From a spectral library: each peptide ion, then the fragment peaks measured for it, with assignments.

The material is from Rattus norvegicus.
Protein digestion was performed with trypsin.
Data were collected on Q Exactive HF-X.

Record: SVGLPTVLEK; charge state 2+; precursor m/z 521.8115
<pre>
201.120,"1458"
202.130,"197"
209.100,"203"
209.140,"181"
212.100,"162"
213.160,"213" internal-VL
213.820,"437"
213.850,"265"
215.100,"206"
216.130,"353" a3
217.080,"453"
225.100,"279"
225.160,"148"
227.180,"269"
229.120,"346"
240.130,"239"
243.140,"212"
244.130,"7801" b3
245.130,"526"
246.870,"143"
247.730,"137"
248.160,"190"
252.170,"233"
255.170,"349"
258.140,"748" y2-H2O
268.170,"149"
270.180,"363" internal-VGL
276.150,"847" y2
280.170,"2148"
280.200,"161"
282.180,"278"
286.140,"145"
296.140,"211"
298.180,"2554"
298.210,"265"
299.060,"774"
300.190,"244"
301.060,"1139"
311.210,"187"
312.190,"182" internal-LPT
314.150,"364"
324.030,"159"
329.220,"1322" a4
342.200,"346"
343.710,"1147" y6 2+
344.980,"209"
346.970,"284"
351.200,"399"
355.200,"208"
357.210,"221" b4
369.210,"445"
370.200,"263"
383.270,"808"
389.150,"238"
389.240,"2357" y3
389.290,"172"
390.160,"162"
401.180,"298"
409.220,"320"
411.260,"1490" internal-LPTV
412.270,"265"
427.220,"233"
430.220,"145"
440.290,"383"
450.270,"1154"
451.280,"190"
468.280,"1046"
468.350,"150"
469.270,"338"
470.280,"204"
488.310,"1135" y4
505.280,"172"
512.310,"241"
514.260,"200"
540.300,"1329"
553.380,"432"
558.320,"294"
563.360,"297"
571.350,"184" y5-H2O
581.370,"534"
584.650,"195"
589.360,"421" y5
597.330,"187"
599.340,"306"
613.330,"150"
654.410,"168"
668.400,"544" y6-H2O
682.420,"161"
685.340,"198"
686.410,"10000" y6
692.400,"243"
710.400,"241"
742.380,"264"
756.370,"178"
799.500,"399" y7
800.520,"156"
827.410,"345"
856.510,"5647" y8
</pre>
Estimated confidence: 99%

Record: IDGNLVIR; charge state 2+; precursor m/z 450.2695
<pre>
200.100,"348"
200.140,"315"
201.120,"2058" a2
201.140,"165"
213.160,"203" internal-LV
215.120,"164"
215.140,"575"
216.100,"156"
226.080,"204"
227.070,"150"
228.140,"216"
229.120,"1573" b2
230.120,"169"
232.140,"1098"
240.130,"220"
244.090,"152"
251.150,"173"
257.160,"263"
257.410,"141"
260.200,"306"
266.150,"140"
269.090,"222"
271.180,"768" y2-NH3
274.190,"301"
276.170,"156"
283.180,"377"
285.160,"728"
286.140,"241" b3
287.100,"701" internal-DGN
288.200,"4271" y2
288.240,"268"
289.210,"427"
302.200,"207"
306.110,"140"
315.130,"273"
326.170,"323"
328.700,"159"
329.190,"152"
337.150,"501"
339.200,"228"
341.630,"224"
347.170,"197"
355.160,"240"
370.250,"381" y3-NH3
372.190,"364" a4
382.170,"292" b4-H2O
383.160,"276" b4-NH3
384.230,"421"
387.190,"145"
387.210,"164"
387.270,"1850" y3
388.280,"251"
397.230,"779"
400.180,"634" b4
404.750,"163"
407.270,"378"
442.140,"160"
454.230,"315"
460.250,"636"
499.250,"507"
500.360,"1479" y4
504.280,"314"
506.260,"504"
518.770,"173"
551.250,"155"
554.300,"391"
559.350,"165"
573.340,"1526"
597.370,"235" y5-NH3
614.400,"725" y5
646.710,"133"
654.400,"610" y6-NH3
656.400,"316"
671.420,"8930" y6
686.420,"322"
731.800,"145"
732.320,"296"
751.410,"235"
768.430,"678" y7-H2O
769.420,"870" y7-NH3
773.450,"298"
786.450,"10000" y7
797.420,"176"
820.390,"367"
</pre>
Estimated confidence: 99%

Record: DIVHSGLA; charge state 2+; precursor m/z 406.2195
<pre>
201.120,"10000" a2
202.130,"1489"
203.140,"206" y2
204.130,"566"
209.140,"564"
220.110,"859"
223.110,"361"
225.100,"811" internal-HS
229.120,"1151" b2
237.130,"3098"
237.390,"134"
238.140,"149"
243.080,"189"
251.150,"307"
258.140,"144"
264.110,"471" internal-HSG-H2O
269.190,"413"
270.110,"276"
271.110,"236"
274.100,"163"
282.120,"961" internal-HSG
288.120,"173"
290.180,"143"
292.100,"238"
294.180,"833"
306.160,"202"
310.110,"270"
317.220,"367"
324.170,"908" internal-VHS
346.220,"400"
347.700,"177"
349.200,"214"
350.220,"136" internal-IVH
355.690,"173"
363.180,"450"
367.210,"554"
378.210,"168"
381.190,"703" internal-VHSG
395.200,"501"
411.160,"270"
437.250,"274" a4
465.240,"810" b4
466.270,"464"
467.280,"154"
476.260,"143"
484.250,"711" y5
494.280,"888"
504.260,"175"
510.240,"273"
511.260,"346"
522.260,"160"
534.270,"245" b5-H2O
552.280,"484" b5
563.280,"159"
564.280,"223"
565.310,"346" y6-H2O
574.260,"195"
581.290,"457"
582.300,"954"
583.320,"1208" y6
584.610,"165"
590.320,"181"
591.290,"1885" b6-H2O
609.300,"2006" b6
694.390,"442" a7
704.370,"148" b7-H2O
722.390,"264" b7
723.410,"176"
727.370,"178"
740.330,"154"
815.150,"202"
</pre>
Estimated confidence: 99%

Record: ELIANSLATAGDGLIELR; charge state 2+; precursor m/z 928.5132
<pre>
201.120,"306"
202.080,"563" internal-NS
215.140,"4121" a2
225.120,"891" b2-H2O
227.180,"363"
243.130,"6685" b2
244.140,"599"
254.150,"249"
255.110,"746" internal-ANS-H2O
271.180,"274" y2-NH3
273.120,"920" internal-ANS
288.200,"3230" y2
289.210,"242"
295.130,"430"
297.150,"333"
299.170,"865" internal-IAN
310.210,"771"
311.200,"430"
312.160,"468"
314.170,"526"
315.130,"265"
323.170,"283"
338.210,"2009" b3-H2O
340.200,"239"
341.180,"600"
356.220,"2195" b3
368.190,"791"
369.170,"551"
383.190,"328"
386.200,"861" internal-IANS
400.220,"213" y3-NH3
409.240,"601" b4-H2O
417.250,"1593" y3
424.280,"230"
425.240,"532"
427.250,"635" b4
428.210,"341"
440.210,"324"
452.210,"215"
454.270,"312"
457.240,"338"
480.210,"353"
496.280,"619"
497.230,"432"
498.220,"514"
499.290,"285"
515.240,"408"
522.260,"256"
523.270,"332"
530.330,"933" y4
538.320,"276"
540.270,"297"
541.280,"276"
558.290,"263"
565.300,"355"
569.260,"237"
583.310,"396"
586.280,"272"
592.310,"855"
593.300,"903"
594.290,"330"
609.360,"220"
610.320,"1610" b6-H2O
611.310,"1086" b6-NH3
628.330,"883" b6
643.410,"305" y5
654.350,"244"
678.380,"273"
682.340,"448"
696.390,"244"
699.360,"263"
700.440,"7358" y6
706.380,"348" y14-H2O 2+
723.400,"267" b7-H2O
724.390,"409" b7-NH3
795.420,"246" b8-NH3
815.480,"662"
816.460,"241"
872.480,"5513" y8
943.520,"4536" y9
985.480,"214"
1000.540,"293"
1011.570,"240"
1026.560,"340" y10-H2O
1027.540,"286" y10-NH3
1044.570,"7808" y10
1086.520,"359"
1097.600,"857" y11-H2O
1115.600,"10000" y11
1210.670,"303" y12-H2O
1228.690,"3604" y12
1297.710,"412" y13-H2O
1315.720,"3257" y13
1411.760,"437" y14-H2O
1412.730,"779" y14-NH3
1429.760,"2913" y14
1482.790,"240" y15-H2O
1483.780,"640" y15-NH3
1500.800,"3071" y15
1613.880,"329" y16
</pre>
Estimated confidence: 99%

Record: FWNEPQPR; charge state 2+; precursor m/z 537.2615
<pre>
202.090,"541"
212.100,"303"
213.090,"310"
215.140,"256"
216.100,"216"
223.150,"182"
226.080,"449" internal-NE-H2O
226.120,"889" internal-PQ
226.140,"234"
237.120,"642"
240.100,"212"
240.130,"308"
244.090,"535" internal-NE
244.160,"596"
245.170,"200"
246.180,"1040"
247.110,"750"
251.150,"253"
255.150,"1524" y2-NH3
261.140,"379"
265.120,"1360"
272.170,"1636" y2
273.170,"198"
281.050,"496"
284.100,"510"
286.170,"381"
292.130,"170"
293.110,"283"
299.030,"255"
299.060,"3220"
301.130,"364" internal-WN
306.120,"250"
306.160,"4279" a2
325.190,"401"
333.180,"348"
334.150,"2383" b2
335.160,"222"
344.970,"186"
345.970,"521"
359.030,"309"
360.030,"425"
368.120,"186"
374.130,"221"
391.720,"271"
400.230,"213" y3
413.140,"310"
415.030,"373"
416.040,"1189"
417.030,"438"
424.250,"280"
432.240,"275"
446.700,"280"
448.190,"473" b3
455.210,"293" y7-NH3 2+
480.250,"700" y4-NH3
494.300,"207"
497.280,"8809" y4
519.220,"180"
570.360,"1115"
608.310,"630" y5-H2O
618.340,"350"
626.330,"1636" y5
636.310,"258"
702.290,"200"
722.360,"333" y6-H2O
723.340,"1131" y6-NH3
740.370,"10000" y6
742.360,"465"
747.380,"286"
751.320,"454"
771.430,"241"
782.440,"519"
817.310,"463"
876.430,"188"
909.420,"411" y7-NH3
916.380,"327"
926.450,"837" y7
927.440,"361"
947.470,"200"
1062.500,"785"
1063.470,"169"
</pre>
Estimated confidence: 99%